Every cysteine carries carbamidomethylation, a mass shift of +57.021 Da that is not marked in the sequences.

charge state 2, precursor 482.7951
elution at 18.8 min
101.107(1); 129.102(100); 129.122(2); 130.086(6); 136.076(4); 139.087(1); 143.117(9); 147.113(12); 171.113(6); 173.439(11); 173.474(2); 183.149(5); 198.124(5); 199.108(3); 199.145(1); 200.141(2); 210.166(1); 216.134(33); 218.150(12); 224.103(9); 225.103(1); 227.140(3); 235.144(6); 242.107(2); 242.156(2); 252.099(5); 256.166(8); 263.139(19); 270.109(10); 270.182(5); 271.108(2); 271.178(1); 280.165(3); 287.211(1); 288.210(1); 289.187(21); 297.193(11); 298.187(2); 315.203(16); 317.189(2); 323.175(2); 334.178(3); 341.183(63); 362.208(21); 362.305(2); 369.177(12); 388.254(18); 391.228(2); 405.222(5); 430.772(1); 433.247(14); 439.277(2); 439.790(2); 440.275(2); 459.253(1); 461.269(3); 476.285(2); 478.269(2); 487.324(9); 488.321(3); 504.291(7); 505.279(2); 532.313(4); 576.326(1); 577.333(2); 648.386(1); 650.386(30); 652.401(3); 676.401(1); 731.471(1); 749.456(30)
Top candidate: SKVYVVAAK [0.99]
Theoretical neutral mass: 963.5753 Da
Mass error: +0.3 ppm
Protein: Acetyl-CoA C-acetyltransferase (atoB, D5RE94)
Location: 2-10
Taxon: Fusobacterium nucleatum
Order not shown by the fragments: none
Peak identities: 101.107 -> imm(K) | 129.102 -> y1-H2O | 130.086 -> y1-NH3 | 136.076 -> imm(Y) | 147.113 -> y1 | 198.124 -> b2-H2O | 199.108 -> b2-NH3 | 200.141 -> y2-H2O | 216.134 -> b2 | 218.150 -> y2 | 270.182 -> VVA internal | 271.178 -> y3-H2O | 280.165 -> b5-H2O++ | 287.211 -> a3 | 289.187 -> y3 | 297.193 -> b3-H2O | 315.203 -> b3 | 362.208 -> VYV internal | 388.254 -> y4 | 433.247 -> YVVA internal | 439.277 -> y8++ | 478.269 -> b4 | 487.324 -> y5 | 577.333 -> b5 | 650.386 -> y6 | 676.401 -> b6 | 749.456 -> y7

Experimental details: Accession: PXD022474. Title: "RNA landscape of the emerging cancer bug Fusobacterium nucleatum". This one is from Fusobacterium nucleatum subsp. nucleatum ATCC 23726. Protease: trypsin. Mass spectrometer Orbitrap Fusion, fragmentation HCD.